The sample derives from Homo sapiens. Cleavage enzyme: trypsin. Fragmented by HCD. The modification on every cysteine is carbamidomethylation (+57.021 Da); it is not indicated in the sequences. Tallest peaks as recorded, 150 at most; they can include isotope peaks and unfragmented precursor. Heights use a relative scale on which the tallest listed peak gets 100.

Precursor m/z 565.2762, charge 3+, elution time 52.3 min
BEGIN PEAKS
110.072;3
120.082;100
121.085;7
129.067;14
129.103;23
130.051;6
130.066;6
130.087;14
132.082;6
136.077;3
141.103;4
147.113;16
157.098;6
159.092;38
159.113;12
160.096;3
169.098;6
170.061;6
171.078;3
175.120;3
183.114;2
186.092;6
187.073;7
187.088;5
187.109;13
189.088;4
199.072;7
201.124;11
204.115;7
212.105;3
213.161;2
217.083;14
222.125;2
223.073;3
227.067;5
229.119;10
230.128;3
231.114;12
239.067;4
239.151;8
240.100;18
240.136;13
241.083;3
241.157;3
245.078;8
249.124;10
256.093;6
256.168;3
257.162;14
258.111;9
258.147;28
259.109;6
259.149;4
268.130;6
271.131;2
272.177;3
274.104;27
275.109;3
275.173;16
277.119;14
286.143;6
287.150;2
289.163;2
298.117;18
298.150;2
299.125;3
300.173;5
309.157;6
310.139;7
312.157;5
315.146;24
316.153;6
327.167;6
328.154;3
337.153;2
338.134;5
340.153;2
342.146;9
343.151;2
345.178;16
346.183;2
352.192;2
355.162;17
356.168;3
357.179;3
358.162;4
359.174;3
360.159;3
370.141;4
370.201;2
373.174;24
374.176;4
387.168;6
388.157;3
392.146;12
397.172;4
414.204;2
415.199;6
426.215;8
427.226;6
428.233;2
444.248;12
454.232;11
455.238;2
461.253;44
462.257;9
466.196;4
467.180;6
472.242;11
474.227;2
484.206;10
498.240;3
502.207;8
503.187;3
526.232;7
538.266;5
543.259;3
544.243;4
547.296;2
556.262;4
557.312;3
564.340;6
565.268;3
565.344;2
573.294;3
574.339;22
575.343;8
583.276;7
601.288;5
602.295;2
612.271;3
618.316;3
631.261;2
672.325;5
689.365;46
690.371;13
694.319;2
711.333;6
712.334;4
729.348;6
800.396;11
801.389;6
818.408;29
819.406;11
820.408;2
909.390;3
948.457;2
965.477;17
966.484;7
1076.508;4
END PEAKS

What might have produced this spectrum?
VSEGVEQFEDIWQK - very strong

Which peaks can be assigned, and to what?
147.113 = y1, 275.173 = y2, 461.253 = y3, 574.339 = y4, 689.365 = y5, 818.408 = y6, 965.477 = y7, 187.109 = b2, 316.153 = b3, 373.174 = b4, 472.242 = b5, 601.288 = b6, 729.348 = b7, 129.103 = y1-H2O, 130.087 = y1-NH3, 257.162 = y2-H2O, 258.147 = y2-NH3, 557.312 = y4-NH3, 800.396 = y6-H2O, 801.389 = y6-NH3, 948.457 = y7-NH3, 1076.508 = y8-NH3, 538.266 = y8-H2O++, 169.098 = b2-H2O, 355.162 = b4-H2O, 454.232 = b5-H2O, 583.276 = b6-H2O, 711.333 = b7-H2O, 159.113 = a2, 345.178 = a4, 444.248 = a5, 573.294 = a6, 157.098 = internal GV, 187.073 = internal EG, 189.088 = internal SE-CO, 199.072 = internal SE-H2O, 201.124 = internal VE-CO, 217.083 = internal SE, 227.067 = internal ED-H2O, 229.119 = internal VE, 240.100 = internal EQ-H2O, 245.078 = internal ED, 249.124 = internal FE-CO, 256.093 = internal SEG-H2O, 258.111 = internal EQ, 259.109 = internal FE-H2O, 268.130 = internal EGV-H2O, 272.177 = internal IW-CO, 274.104 = internal SEG, 277.119 = internal FE, 286.143 = internal EGV, 287.150 = internal WQ-CO, 300.173 = internal IW, 315.146 = internal WQ, 340.153 = internal EDI-H2O, 357.179 = internal VEQ, 358.162 = internal EDI, 392.146 = internal FED, 415.199 = internal DIW, 428.233 = internal IWQ, 543.259 = internal DIWQ, 544.243 = internal EDIW, 120.082 = imm(F), 159.092 = imm(W), 121.085 = imm(F) M+1, 160.096 = imm(W) M+1, 259.149 = y2-NH3 M+1, 275.109 = internal SEG M+1, 346.183 = a4 M+1, 356.168 = b4-H2O M+1, 374.176 = b4 M+1, 455.238 = b5-H2O M+1, 462.257 = y3 M+1, 575.343 = y4 M+1, 602.295 = b6 M+1, 690.371 = y5 M+1, 712.334 = b7-H2O M+1, 819.406 = y6 M+1, 820.408 = y6 M+2, 966.484 = y7 M+1